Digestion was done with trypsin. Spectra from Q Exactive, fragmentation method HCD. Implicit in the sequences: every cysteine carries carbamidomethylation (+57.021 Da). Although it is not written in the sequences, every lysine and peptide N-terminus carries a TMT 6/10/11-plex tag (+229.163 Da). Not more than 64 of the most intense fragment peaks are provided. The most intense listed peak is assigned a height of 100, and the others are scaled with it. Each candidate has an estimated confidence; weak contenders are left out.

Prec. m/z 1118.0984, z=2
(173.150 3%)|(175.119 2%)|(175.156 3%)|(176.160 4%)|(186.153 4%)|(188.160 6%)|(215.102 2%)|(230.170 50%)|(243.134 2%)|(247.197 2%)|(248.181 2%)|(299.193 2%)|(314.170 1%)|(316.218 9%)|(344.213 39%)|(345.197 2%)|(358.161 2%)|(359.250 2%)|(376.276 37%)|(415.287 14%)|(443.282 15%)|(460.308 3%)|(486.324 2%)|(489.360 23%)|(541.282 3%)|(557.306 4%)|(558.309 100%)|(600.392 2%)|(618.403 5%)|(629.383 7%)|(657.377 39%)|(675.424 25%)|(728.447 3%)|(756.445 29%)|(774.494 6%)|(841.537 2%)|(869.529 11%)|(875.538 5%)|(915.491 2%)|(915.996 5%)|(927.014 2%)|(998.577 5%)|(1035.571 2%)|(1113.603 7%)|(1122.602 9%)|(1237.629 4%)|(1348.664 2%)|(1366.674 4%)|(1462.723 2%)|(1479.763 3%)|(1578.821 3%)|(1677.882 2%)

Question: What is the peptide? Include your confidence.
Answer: NVDVVLEDSCTVGEIK (very high)

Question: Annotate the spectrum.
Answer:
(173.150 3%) ?|(175.119 2%) ?|(175.156 3%) ?|(176.160 4%) ?|(186.153 4%) ?|(188.160 6%) ?|(215.102 2%) internal-VD|(230.170 50%) cleaved tag|(243.134 2%) internal-LE|(247.197 2%) ?|(248.181 2%) ?|(299.193 2%) ?|(314.170 1%) internal-VDV|(316.218 9%) a1|(344.213 39%) b1|(345.197 2%) ?|(358.161 2%) internal-LED|(359.250 2%) y1-NH3|(376.276 37%) y1|(415.287 14%) a2|(443.282 15%) b2|(460.308 3%) ?|(486.324 2%) ?|(489.360 23%) y2|(541.282 3%) b3-NH3|(557.306 4%) ?|(558.309 100%) b3|(600.392 2%) y3-H2O|(618.403 5%) y3|(629.383 7%) a4|(657.377 39%) b4|(675.424 25%) y4|(728.447 3%) a5|(756.445 29%) b5|(774.494 6%) y5|(841.537 2%) a6|(869.529 11%) b6|(875.538 5%) y6|(915.491 2%) ?|(915.996 5%) ?|(927.014 2%) ?|(998.577 5%) b7|(1035.571 2%) y7|(1113.603 7%) b8|(1122.602 9%) y8|(1237.629 4%) y9|(1348.664 2%) y10-H2O|(1366.674 4%) y10|(1462.723 2%) y11-NH3|(1479.763 3%) y11|(1578.821 3%) y12|(1677.882 2%) y13